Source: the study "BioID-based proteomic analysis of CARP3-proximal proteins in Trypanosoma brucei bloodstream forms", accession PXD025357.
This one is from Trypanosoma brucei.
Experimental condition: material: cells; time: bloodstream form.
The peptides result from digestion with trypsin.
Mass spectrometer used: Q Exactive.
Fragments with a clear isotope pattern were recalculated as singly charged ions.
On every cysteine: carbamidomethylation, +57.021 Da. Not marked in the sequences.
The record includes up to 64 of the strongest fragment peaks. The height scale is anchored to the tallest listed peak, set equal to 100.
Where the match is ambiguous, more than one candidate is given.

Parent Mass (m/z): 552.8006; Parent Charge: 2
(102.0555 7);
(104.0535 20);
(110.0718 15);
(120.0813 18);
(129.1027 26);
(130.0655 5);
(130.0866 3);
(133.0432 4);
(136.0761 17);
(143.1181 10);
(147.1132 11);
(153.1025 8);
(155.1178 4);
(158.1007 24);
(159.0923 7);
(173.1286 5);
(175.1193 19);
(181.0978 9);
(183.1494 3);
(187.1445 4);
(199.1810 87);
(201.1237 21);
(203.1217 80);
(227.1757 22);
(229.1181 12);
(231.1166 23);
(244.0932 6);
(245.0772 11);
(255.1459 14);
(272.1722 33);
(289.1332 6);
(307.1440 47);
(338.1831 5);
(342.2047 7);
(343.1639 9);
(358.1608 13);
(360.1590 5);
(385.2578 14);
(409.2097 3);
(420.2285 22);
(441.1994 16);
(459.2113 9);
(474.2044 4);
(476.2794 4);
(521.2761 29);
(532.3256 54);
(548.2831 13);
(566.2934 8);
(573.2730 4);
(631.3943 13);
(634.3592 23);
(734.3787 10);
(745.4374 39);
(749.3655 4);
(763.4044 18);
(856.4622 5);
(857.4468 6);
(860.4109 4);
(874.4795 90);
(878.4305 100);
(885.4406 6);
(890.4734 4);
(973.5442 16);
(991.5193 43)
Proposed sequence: not identified
Measured neutral mass: 1103.587 Da